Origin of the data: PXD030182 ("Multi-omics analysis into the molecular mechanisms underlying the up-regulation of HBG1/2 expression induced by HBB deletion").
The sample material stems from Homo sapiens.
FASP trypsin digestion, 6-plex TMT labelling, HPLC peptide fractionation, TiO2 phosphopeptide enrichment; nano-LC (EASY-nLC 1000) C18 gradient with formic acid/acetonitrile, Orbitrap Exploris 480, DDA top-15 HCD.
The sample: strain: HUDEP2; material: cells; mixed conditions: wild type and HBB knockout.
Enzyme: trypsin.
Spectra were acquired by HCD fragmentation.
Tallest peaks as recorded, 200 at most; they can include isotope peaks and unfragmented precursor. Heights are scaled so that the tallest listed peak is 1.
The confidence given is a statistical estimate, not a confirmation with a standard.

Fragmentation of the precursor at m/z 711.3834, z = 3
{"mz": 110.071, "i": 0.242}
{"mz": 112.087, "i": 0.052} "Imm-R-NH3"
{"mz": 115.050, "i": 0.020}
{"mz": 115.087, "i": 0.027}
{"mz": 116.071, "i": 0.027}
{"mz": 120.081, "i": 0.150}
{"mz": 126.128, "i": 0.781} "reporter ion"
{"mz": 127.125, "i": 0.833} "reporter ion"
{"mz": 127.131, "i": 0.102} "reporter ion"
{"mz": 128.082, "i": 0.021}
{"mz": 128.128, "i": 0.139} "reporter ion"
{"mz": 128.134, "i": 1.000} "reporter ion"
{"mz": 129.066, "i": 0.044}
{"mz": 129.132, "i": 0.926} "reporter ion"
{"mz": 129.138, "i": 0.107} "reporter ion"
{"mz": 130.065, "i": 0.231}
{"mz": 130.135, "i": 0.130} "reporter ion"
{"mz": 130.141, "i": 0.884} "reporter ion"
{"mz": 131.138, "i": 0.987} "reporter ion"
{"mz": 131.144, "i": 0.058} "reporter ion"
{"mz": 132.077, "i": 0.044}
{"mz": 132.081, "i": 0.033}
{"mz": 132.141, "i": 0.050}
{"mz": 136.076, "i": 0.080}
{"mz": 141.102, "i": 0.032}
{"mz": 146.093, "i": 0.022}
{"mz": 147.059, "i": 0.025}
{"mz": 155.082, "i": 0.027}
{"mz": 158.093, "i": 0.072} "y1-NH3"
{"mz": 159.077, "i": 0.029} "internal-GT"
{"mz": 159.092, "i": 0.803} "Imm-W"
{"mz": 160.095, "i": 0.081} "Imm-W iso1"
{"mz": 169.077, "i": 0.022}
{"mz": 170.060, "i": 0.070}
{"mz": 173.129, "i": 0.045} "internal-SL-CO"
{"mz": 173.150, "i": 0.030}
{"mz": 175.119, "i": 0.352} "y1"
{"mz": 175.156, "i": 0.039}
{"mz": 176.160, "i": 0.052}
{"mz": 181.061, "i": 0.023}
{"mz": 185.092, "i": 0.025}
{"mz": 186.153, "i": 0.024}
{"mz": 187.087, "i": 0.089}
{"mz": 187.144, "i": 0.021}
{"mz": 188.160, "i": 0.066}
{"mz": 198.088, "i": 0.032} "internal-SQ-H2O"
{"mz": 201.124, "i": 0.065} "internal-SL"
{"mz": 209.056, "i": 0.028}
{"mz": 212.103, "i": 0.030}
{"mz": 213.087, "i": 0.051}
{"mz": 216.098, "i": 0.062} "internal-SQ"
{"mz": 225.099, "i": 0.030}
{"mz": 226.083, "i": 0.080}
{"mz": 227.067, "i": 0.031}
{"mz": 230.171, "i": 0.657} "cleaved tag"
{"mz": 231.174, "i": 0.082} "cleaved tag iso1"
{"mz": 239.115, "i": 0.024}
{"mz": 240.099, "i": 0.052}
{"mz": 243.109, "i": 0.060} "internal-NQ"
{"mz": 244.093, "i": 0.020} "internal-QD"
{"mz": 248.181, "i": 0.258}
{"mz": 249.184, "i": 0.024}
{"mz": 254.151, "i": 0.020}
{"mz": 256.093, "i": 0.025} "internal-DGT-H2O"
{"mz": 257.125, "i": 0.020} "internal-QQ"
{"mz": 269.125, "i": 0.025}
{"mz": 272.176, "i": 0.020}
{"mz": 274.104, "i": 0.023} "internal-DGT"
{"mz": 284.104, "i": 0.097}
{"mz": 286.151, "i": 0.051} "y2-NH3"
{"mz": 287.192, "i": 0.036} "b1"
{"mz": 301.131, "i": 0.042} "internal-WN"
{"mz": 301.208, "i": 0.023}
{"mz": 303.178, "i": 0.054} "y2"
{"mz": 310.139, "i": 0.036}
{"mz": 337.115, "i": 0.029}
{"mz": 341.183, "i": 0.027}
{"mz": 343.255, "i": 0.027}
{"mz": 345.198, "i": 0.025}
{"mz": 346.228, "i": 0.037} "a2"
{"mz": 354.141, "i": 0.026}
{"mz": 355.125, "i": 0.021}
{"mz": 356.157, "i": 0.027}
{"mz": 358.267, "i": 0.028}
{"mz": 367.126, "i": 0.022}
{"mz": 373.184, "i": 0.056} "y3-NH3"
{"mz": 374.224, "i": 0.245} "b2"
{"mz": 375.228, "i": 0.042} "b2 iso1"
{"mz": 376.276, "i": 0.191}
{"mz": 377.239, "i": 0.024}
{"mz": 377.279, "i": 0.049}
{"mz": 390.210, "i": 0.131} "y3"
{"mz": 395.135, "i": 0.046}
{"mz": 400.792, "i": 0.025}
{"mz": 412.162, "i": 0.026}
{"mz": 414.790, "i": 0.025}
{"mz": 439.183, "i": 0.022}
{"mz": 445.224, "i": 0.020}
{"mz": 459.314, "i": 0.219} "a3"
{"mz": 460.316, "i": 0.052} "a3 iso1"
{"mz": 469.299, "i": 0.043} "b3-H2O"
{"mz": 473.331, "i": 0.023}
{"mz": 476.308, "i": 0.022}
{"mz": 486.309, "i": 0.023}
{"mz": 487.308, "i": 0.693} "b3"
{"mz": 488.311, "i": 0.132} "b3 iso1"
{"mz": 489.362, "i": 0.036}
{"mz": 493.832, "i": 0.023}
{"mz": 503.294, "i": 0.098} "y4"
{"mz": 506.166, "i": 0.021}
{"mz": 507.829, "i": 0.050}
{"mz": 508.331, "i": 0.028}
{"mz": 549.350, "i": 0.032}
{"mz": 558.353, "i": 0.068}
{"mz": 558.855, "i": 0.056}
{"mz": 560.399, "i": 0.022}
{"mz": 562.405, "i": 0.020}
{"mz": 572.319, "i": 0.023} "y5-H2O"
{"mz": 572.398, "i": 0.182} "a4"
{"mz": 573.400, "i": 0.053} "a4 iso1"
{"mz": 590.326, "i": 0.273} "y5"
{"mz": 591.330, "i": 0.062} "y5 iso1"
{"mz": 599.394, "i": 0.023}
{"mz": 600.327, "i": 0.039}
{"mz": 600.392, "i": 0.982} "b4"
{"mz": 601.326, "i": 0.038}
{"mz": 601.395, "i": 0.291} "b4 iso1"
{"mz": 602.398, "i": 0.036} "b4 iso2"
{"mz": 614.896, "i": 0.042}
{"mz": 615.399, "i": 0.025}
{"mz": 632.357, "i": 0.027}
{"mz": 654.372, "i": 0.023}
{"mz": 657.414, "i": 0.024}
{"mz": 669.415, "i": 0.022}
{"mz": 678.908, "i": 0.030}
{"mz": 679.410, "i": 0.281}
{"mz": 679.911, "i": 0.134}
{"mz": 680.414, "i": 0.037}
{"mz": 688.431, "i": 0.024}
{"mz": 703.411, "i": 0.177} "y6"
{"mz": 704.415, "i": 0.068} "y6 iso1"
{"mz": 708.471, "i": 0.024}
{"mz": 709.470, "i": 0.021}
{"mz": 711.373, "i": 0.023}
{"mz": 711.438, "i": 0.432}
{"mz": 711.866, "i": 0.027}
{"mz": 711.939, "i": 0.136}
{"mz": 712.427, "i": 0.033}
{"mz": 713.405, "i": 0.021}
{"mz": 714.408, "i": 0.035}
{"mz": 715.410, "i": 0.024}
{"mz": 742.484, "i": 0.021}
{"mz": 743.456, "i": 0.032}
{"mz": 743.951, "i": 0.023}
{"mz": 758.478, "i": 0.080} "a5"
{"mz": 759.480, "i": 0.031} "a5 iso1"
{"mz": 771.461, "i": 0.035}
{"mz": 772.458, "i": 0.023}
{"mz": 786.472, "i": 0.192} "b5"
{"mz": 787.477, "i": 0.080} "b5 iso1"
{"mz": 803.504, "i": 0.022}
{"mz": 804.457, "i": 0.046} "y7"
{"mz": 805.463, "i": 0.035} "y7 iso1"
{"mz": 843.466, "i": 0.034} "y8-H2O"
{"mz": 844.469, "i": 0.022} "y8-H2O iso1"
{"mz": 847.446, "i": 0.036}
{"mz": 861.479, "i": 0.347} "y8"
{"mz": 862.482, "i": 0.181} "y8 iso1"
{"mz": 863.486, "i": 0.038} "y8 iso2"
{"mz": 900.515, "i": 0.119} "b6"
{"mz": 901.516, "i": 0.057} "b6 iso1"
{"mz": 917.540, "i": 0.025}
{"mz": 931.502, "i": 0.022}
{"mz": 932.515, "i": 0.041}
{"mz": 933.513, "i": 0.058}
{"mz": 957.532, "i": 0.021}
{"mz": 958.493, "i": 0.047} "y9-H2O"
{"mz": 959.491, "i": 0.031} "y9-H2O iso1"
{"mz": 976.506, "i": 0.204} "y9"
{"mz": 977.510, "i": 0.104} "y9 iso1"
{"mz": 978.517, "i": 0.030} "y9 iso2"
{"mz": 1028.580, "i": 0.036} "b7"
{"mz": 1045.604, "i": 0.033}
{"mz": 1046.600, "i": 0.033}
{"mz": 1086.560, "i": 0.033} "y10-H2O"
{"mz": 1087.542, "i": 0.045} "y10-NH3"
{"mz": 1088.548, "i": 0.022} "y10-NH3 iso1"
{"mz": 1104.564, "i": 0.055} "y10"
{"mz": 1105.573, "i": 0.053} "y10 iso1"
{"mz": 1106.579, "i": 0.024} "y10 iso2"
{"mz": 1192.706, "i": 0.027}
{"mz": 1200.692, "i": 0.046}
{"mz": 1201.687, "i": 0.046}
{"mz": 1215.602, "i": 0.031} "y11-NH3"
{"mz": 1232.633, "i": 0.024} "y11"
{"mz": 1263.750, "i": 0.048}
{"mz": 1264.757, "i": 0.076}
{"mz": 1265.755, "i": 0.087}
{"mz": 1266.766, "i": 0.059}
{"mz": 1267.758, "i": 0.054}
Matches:
1) (tmt)-GSLLWNQQDGTLSLSQR - secure
PTMs: a TMT 6/10/11-plex tag on the N-terminus
Theoretical neutral mass: 2131.1225 Da
Precursor error: +2.8 ppm
Explained intensity: 71%
Backbone bonds with an ion: 16 of 16
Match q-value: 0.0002
Neutral mass: 2131.128 Da
Residues the ladder does not order: none